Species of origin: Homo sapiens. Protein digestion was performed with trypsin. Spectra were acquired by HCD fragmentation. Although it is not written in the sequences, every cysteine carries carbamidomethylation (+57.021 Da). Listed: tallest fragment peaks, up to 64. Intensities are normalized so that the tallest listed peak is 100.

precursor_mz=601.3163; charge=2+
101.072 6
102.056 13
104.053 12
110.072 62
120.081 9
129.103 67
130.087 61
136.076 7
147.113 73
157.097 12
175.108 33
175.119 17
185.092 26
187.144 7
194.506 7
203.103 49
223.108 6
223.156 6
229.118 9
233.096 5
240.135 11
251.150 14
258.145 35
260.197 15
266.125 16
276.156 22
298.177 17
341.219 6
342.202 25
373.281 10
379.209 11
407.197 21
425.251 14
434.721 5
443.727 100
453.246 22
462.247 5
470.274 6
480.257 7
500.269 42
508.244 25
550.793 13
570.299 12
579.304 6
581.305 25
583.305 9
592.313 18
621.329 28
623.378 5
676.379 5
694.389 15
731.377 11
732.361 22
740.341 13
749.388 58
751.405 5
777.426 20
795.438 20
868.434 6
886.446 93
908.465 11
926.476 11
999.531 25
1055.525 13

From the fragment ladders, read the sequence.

A precursor at m/z 601.3163 with charge 2+ means a neutral mass of 1200.618 Da.

We read the y series from the C-terminus, starting from water plus a proton (19.018):
y1 147.113: +128.095 = K
y2 276.156: +129.043 = a mass that would fit E
y3 407.197: +131.041 = M
y4 508.244: +101.047 = T
y5 621.329: +113.085 = L/I
y6 749.388: +128.059 = Q
y7 886.446: +137.058 = H
y8 999.531: +113.085 = L/I
From the final y ion to the full peptide (MH+): 202.09 = perhaps A + M, or T + T (order unknown)

b series read N-terminus first; origin at a proton (1.007):
b2 203.103: +202.096 = perhaps A + M, or T + T (order unknown)
b4 453.246: +250.143 = perhaps H + L/I (order unknown)
b5 581.305: +128.059 = Q
b6 694.389: +113.084 = L/I
b7 795.438: +101.049 = T
b8 926.476: +131.038 = M
b9 1055.525: +129.049 = a mass that would fit E
Remainder from the last b ion to MH+ minus water: 128.09 = K

What the steps support is {202.096}LHQLTM{129.049}K; they leave the rest open. Leu and Ile weigh the same, so both are written L.

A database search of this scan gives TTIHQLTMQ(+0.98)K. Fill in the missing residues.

202.096: TT, 202.095 by calculation
129.049: Q(+0.98), 129.043 by calculation
Peptide mass: 1200.617 Da (calculated).

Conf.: 0.99
Fragment assignments:
101.07  imm. Q
104.05  imm. M
110.07  imm. H
129.10  y1-H2O
130.09  y1-NH3
147.11  y1
175.11  a2
185.09  b2-H2O
203.10  b2
223.16  int IH-CO
233.10  int TM
251.15  int IH
258.15  y2-H2O
266.13  int HQ
276.16  y2
298.18  b3-H2O
379.21  int IHQ
407.20  y3
425.25  a4
434.72  y7-H2O(2+)
443.73  y7(2+)
453.25  b4
480.26  int TIHQ
500.27  y8(2+)
508.24  y4
550.79  y9(2+)
581.31  b5
592.31  precursor-H2O(2+)
621.33  y5
676.38  b6-H2O
694.39  b6
731.38  y6-H2O
732.36  y6-NH3
749.39  y6
777.43  b7-H2O
795.44  b7
868.43  y7-H2O
886.45  y7
908.47  b8-H2O
926.48  b8
999.53  y8
1055.53  b9